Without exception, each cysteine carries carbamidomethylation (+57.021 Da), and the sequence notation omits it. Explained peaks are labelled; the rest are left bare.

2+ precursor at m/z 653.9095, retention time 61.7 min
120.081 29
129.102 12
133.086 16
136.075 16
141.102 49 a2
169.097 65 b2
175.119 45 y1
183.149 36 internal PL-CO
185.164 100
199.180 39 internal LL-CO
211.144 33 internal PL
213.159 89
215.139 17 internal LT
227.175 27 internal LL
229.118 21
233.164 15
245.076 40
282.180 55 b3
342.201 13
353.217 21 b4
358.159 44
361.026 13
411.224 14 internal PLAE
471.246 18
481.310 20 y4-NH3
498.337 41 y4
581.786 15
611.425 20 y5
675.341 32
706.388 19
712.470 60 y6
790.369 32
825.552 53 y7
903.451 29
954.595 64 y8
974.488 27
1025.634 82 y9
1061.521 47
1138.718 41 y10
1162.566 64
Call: APLAELTLPLLR, very high
PTMs: none
Chemical formula: C61H107N15O16
Monoisotopic mass: 1305.8020 Da
Error: +1.9 ppm
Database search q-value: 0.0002
Stretches of unproven order: A1-P2, P9-L11

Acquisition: Digestion: trypsin. Measured on Q Exactive (HCD).